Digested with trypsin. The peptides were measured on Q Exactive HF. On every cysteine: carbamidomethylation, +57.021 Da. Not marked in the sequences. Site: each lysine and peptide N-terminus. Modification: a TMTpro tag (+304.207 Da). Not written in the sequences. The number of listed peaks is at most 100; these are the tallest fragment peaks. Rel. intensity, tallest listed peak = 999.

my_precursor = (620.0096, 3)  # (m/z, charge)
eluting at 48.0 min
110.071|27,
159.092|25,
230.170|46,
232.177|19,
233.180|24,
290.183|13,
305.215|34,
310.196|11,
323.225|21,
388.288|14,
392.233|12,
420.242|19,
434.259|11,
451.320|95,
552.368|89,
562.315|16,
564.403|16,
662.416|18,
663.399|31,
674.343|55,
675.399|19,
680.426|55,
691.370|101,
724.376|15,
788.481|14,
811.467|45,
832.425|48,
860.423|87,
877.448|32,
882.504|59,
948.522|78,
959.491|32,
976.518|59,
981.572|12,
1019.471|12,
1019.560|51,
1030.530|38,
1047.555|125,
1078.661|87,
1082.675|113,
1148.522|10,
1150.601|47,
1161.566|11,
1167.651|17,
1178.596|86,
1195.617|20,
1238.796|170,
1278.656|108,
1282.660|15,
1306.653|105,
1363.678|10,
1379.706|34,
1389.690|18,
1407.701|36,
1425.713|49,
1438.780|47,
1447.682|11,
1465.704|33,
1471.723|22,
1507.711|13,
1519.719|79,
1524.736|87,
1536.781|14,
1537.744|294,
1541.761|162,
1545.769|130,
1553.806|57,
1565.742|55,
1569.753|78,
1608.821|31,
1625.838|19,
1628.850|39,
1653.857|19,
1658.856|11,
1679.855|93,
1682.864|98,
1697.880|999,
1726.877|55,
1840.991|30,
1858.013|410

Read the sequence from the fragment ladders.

Precursor m/z 620.0096 at 3+ works out to 1857.007 Da neutral mass.

y ladder (C-terminus first), start = water + proton (19.018):
y1 451.320: +432.302 = K(+304.21)
y2 552.368: +101.048 = T
y3 680.426: +128.058 = Q
y4 811.467: +131.041 = M
y5 882.504: +71.037 = A
y6 981.572: +99.068 = V
y7 1167.651: +186.079 = W
y9 1438.780: +271.129 = a gap that may be D + R (this step gives no order)
MH+ exceeds the last y ion by 419.23, corresponding to D with the terminal +304.21

We read the b series from the N-terminus, starting from a proton (1.007):
b1 420.242: +419.235 = D with the terminal +304.21
b3 691.370: +271.128 = a gap that may be D + R (this step gives no order)
b4 877.448: +186.078 = W
b5 976.518: +99.070 = V
b6 1047.555: +71.037 = A
b7 1178.596: +131.041 = M
b8 1306.653: +128.057 = Q
b9 1407.701: +101.048 = T
Between the last b ion and the whole peptide (MH+ - H2O): 432.30 = K(+304.21)

So far the sequence reads D[gap 271.128]WVAMQTK, with masses in place of the unread parts.

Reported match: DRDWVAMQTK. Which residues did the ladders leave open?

- RD: calculated 271.128, observed 271.128
The whole peptide comes to 1857.006 Da, against 1857.007 measured.

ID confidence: 99%
Peak annotations: 451.32 y1, 552.37 y2, 680.43 y3, 811.47 y4, 882.50 y5, 981.57 y6, 1167.65 y7, 1438.78 y9, 420.24 b1, 691.37 b3, 877.45 b4, 976.52 b5, 1047.56 b6, 1178.60 b7, 1306.65 b8, 1407.70 b9, 662.42 y3-18, 663.40 y3-17, 674.34 b3-17, 860.42 b4-17, 959.49 b5-17, 1030.53 b6-17, 1161.57 b7-17, 1389.69 b9-18, 948.52 a5, 1019.56 a6, 1150.60 a7, 1278.66 a8, 1379.71 a9, 1858.01 p, 159.09 imm W, 305.22 whole tag